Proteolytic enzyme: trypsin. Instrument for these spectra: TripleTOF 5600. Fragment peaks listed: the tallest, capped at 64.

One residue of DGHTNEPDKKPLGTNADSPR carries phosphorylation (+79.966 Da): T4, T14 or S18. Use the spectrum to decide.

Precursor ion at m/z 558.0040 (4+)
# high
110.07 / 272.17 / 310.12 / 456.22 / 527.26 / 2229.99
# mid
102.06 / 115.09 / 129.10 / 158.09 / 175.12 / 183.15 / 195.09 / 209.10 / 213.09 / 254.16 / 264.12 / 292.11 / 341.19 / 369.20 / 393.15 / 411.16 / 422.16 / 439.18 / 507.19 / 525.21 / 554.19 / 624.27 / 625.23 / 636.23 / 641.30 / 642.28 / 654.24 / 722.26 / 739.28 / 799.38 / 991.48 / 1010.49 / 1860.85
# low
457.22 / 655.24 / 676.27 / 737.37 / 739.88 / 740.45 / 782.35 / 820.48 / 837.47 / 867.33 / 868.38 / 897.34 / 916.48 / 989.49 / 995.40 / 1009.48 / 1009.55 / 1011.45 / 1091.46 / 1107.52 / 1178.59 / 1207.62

It sits on S18: DGHTNEPDKKPLGTNADS[Phospho]PR. y3 at 439.18, y5 at 625.23 and y6 at 739.28 can be matched with the modification on S18, but not with it on T14. Localization to S18 is in line with b5 at 525.21, y5 at 625.23 and b6 at 654.24; localization to T4 is not.

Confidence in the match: firm
What each peak is: 110.07: imm(H), 158.09: y1-NH3, 175.12: y1, 195.09: int. GH, 213.09: int. PD, 254.16: y2-H2O, 272.17: y2, 292.11: b3-H2O, 310.12: b3, 341.19: y3-H3PO4, 393.15: b4-H2O, 411.16: b4, 439.18: y3, 456.22: y4-H3PO4, 507.19: b5-H2O, 525.21: b5, 527.26: y5-H3PO4, 554.19: y4, 625.23: y5, 636.23: b6-H2O, 641.30: y6-H3PO4, 654.24: b6, 722.26: y6-NH3, 739.28: y6, 799.38: y8-H3PO4, 897.34: y8